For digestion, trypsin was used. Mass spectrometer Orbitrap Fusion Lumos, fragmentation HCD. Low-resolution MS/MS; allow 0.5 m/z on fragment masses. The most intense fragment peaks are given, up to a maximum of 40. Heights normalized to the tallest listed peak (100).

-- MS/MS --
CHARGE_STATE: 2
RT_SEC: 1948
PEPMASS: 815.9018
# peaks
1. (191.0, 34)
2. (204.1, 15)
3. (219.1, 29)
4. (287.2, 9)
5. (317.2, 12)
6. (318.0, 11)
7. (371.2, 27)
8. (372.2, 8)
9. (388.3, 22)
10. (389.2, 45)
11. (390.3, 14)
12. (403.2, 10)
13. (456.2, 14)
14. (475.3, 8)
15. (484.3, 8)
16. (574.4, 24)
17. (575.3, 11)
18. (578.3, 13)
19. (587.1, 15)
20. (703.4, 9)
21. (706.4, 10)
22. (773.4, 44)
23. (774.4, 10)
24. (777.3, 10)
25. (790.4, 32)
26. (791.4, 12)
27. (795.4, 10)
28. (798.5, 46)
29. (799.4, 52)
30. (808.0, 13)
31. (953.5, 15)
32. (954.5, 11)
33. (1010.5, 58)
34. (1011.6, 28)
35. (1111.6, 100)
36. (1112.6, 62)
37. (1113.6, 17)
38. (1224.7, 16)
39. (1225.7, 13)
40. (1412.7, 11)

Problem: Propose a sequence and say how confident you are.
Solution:
- AFSTITGYSEGEALGK [0.99]

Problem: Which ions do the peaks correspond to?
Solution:
mz,ion
191.0,a2
204.1,y2
219.1,b2
317.2,y3
371.2,y4-NH3
372.2,y4-NH3 isotope
388.3,y4
389.2,b4-H2O
390.3,b4-H2O isotope
574.4,y6
575.3,y6 isotope
703.4,y7
773.4,y8-NH3
774.4,y8-NH3 isotope
790.4,y8
791.4,y8 isotope
953.5,y9
954.5,y9 isotope
1010.5,y10
1011.6,y10 isotope
1111.6,y11
1112.6,y11 isotope
1224.7,y12
1225.7,y12 isotope
1412.7,y14

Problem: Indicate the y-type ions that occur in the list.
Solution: y2, y3, y4, y6, y7, y8, y9, y10, y11, y12 and y14.

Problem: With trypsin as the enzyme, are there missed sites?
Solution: Zero.

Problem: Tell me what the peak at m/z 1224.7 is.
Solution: m/z 1224.7 is y12: the last 12 residues (ITGYSEGEALGK), charge 1+.

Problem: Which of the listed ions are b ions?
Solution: b2.